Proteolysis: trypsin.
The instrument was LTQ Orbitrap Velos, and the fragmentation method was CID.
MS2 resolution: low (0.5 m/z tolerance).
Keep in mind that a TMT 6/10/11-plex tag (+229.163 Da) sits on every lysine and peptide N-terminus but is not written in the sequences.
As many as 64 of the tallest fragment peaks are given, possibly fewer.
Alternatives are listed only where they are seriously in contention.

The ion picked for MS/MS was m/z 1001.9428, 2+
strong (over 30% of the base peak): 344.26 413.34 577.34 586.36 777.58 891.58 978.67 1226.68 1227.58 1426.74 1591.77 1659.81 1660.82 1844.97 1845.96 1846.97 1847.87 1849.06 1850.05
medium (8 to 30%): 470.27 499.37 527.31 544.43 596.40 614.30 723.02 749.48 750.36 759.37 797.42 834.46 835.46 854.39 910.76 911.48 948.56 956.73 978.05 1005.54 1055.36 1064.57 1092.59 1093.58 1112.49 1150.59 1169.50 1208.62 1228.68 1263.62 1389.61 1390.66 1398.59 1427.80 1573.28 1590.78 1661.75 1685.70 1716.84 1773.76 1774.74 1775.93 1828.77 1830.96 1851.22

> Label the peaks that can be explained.
577.34 y7, 797.42 y9, 854.39 y10, 911.48 y11, 1112.49 y14, 1169.50 y15, 1226.68 y16, 1389.61 y17, 1590.78 y20, 1659.81 y21, 1716.84 y22, 344.26 b2, 413.34 b3, 470.27 b4, 527.31 b5, 777.58 b7, 834.46 b8, 891.58 b9, 948.56 b10, 1005.54 b11, 1092.59 b12, 1263.62 b15, 1426.74 b16, 1828.77 b22, 1208.62 y16-H2O, 596.40 b6-H2O, 759.37 b7-H2O, 499.37 a5, 749.48 a7, 1064.57 a12, 1093.58 b12 isotope, 1227.58 y16 isotope, 1390.66 y17 isotope, 1427.80 b16 isotope, 1591.77 y20 isotope, 1660.82 y21 isotope

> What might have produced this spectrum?
- GGS[Dehydrated]GGSYGGGGSGGGYGGGSGSR: probable

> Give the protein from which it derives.
Keratin, type I cytoskeletal 9 (KRT9, P35527), residues 491 to 513.

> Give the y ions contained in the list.
y7, y9, y10, y11, y14, y15, y16, y17, y20, y21 and y22.